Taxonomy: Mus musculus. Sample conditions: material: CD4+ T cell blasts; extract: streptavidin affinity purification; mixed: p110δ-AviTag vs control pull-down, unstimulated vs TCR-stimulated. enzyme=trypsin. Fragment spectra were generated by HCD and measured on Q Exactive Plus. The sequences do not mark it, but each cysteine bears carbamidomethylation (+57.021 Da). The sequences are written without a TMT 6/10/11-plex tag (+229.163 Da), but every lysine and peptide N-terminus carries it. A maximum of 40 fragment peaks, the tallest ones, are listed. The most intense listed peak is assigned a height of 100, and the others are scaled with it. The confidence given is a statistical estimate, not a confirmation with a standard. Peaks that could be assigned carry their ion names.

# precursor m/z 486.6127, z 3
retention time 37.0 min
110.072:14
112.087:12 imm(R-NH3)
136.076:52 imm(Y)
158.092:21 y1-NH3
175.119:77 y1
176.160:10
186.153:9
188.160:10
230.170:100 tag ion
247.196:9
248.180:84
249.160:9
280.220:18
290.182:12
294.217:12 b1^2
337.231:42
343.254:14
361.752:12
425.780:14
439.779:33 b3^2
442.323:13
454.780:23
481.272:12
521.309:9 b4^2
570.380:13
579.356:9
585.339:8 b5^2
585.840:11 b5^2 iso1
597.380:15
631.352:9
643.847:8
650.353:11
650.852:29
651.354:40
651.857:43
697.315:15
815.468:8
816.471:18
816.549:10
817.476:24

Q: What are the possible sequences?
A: KYQYQNR [98%]

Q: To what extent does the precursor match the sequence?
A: theoretical_mz=486.6137; error=-2.0 ppm.

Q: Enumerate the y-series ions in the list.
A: y1.

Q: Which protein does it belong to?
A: Programmed cell death protein 10 (Pdcd10, Q8VE70), residues 151 to 157.